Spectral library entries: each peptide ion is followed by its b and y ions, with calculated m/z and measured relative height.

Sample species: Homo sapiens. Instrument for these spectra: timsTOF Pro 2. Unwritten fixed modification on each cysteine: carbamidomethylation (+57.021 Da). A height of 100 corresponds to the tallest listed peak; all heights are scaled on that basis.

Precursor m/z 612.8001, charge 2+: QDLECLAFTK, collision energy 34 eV
- 244.093	60 "b2"
- 248.160	81 "y2"
- 357.177	55 "b3"
- 395.229	41 "y3"
- 466.266	100 "y4"
- 486.219	49 "b4"
- 579.350	45 "y5"
- 646.250	50 "b5"
- 739.381	76 "y6"
- 830.371	41 "b7"
- 868.423	81 "y7"
- 981.507	36 "y8"
- 1096.534	47 "y9"

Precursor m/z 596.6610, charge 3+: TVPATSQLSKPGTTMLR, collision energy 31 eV
- 388.210	67 "y7^2+"
- 419.243	34 "y3"
- 495.774	54 "y9^2+"
- 552.316	64 "y10^2+"
- 616.345	54 "y11^2+"
- 621.339	34 "y5"
- 659.861	70 "y12^2+"
- 678.360	35 "y6"
- 685.352	32 "b7"
- 710.385	66 "y13^2+"
- 745.903	38 "y14^2+"
- 775.413	63 "y7"
- 794.430	100 "y15^2+"
- 903.508	24 "y8"
- 990.540	42 "y9"
- 1231.683	35 "y11"
- 1318.715	15 "y12"

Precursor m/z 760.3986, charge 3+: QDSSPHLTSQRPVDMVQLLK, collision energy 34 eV
- 331.125	68 "b3"
- 373.281	72 "y3"
- 515.210	37 "b5"
- 652.269	48 "b6"
- 707.398	87 "y12^2+"
- 731.448	62 "y6"
- 814.464	49 "y14^2+"
- 846.475	58 "y7"
- 882.993	100 "y15^2+"
- 931.519	78 "y16^2+"
- 953.957	24 "b17^2+"
- 1010.499	64 "b18^2+"
- 1018.552	73 "y18^2+"
- 1067.042	73 "b19^2+"

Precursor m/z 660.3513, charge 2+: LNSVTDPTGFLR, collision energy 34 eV
- 228.134	10 "b2"
- 288.203	17 "y2"
- 315.166	15 "b3"
- 414.235	26 "b4"
- 435.271	14 "y3"
- 492.293	11 "y4"
- 515.282	22 "b5"
- 593.341	18 "y5"
- 630.309	8 "b6"
- 690.393	100 "y6"
- 805.420	22 "y7"
- 906.468	25 "y8"
- 1005.536	10 "y9"
- 1092.568	20 "y10"
- 1206.611	12 "y11"

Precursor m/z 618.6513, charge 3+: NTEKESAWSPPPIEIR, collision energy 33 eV
- 288.203	62 "y2"
- 345.140	69 "b3"
- 345.159	31 "b6^2+"
- 362.721	80 "y6^2+"
- 417.246	78 "y3"
- 517.233	64 "b9^2+"
- 602.278	26 "b5"
- 627.382	88 "y5"
- 689.310	36 "b6"
- 691.359	60 "y12^2+"
- 724.435	100 "y6"
- 760.347	53 "b7"
- 821.488	47 "y7"
- 870.452	61 "y15^2+"
- 946.427	43 "b8"
- 1033.458	5 "b9"

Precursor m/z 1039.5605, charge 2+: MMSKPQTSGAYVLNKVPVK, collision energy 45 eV
- 442.302	59 "y4"
- 478.215	100 "b4"
- 575.268	94 "b5"
- 684.440	69 "y6"
- 797.524	92 "y7"
- 1281.597	51 "b12"

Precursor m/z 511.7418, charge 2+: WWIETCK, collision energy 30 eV
- 373.166	100 "b2"
- 408.191	41 "y3"
- 537.234	55 "y4"
- 650.318	62 "y5"
- 836.397	58 "y6"
- 876.371	48 "b6"

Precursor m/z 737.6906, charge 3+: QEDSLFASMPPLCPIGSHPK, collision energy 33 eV
- 244.166	100 "y2"
- 460.167	86 "b4"
- 525.278	87 "y5"
- 573.251	55 "b5"
- 601.821	64 "y11^2+"
- 638.362	54 "y6"
- 720.320	37 "b6"
- 735.415	51 "y7"
- 746.376	97 "y14^2+"
- 791.357	41 "b7"
- 876.452	82 "y16^2+"
- 878.389	40 "b8"
- 895.445	65 "y8"
- 1008.530	46 "y9"
- 1105.582	31 "y10"
- 1202.635	37 "y11"

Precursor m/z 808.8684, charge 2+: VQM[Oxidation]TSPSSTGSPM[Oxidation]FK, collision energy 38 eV
- 228.134	93 "b2"
- 375.170	100 "b3"
- 476.217	63 "b4"
- 538.269	25 "y4"
- 563.249	62 "b5"
- 625.301	48 "y5"
- 682.323	61 "y6"
- 783.371	36 "y7"
- 957.435	41 "y9"
- 1054.487	47 "y10"
- 1141.519	17 "y11"
- 1242.567	43 "y12"

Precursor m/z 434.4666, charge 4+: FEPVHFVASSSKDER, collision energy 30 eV
- 277.118	48 "b2"
- 304.162	82 "y2"
- 317.661	52 "y5^2+"
- 374.171	26 "b3"
- 419.188	45 "y3"
- 440.212	42 "y8^2+"
- 489.746	59 "y9^2+"
- 547.283	100 "y4"
- 563.280	63 "y10^2+"
- 610.298	60 "b5"
- 631.810	51 "y11^2+"
- 634.315	56 "y5"
- 721.348	48 "y6"
- 808.380	65 "y7"
- 879.417	50 "y8"
- 978.485	3 "y9"
- 1125.553	16 "y10"

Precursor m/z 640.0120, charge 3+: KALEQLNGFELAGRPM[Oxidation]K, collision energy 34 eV
- 313.223	28 "b3"
- 399.229	35 "b7^2+"
- 427.740	46 "b8^2+"
- 442.266	65 "b4"
- 459.247	36 "y8^2+"
- 501.274	28 "b9^2+"
- 547.302	16 "y4"
- 561.292	44 "y10^2+"
- 565.796	33 "b10^2+"
- 570.325	26 "b5"
- 604.324	68 "y5"
- 618.314	42 "y11^2+"
- 622.338	7 "b11^2+"
- 675.361	89 "y6"
- 683.409	40 "b6"
- 764.418	42 "b14^2+"
- 788.445	100 "y7"
- 797.452	13 "b7"
- 803.406	25 "y14^2+"
- 854.473	20 "b8"
- 859.948	38 "y15^2+"
- 917.487	23 "y8"
- 1001.541	16 "b9"
- 1064.556	7 "y9"
- 1121.577	14 "y10"
- 1130.584	23 "b10"
- 1243.668	28 "b11"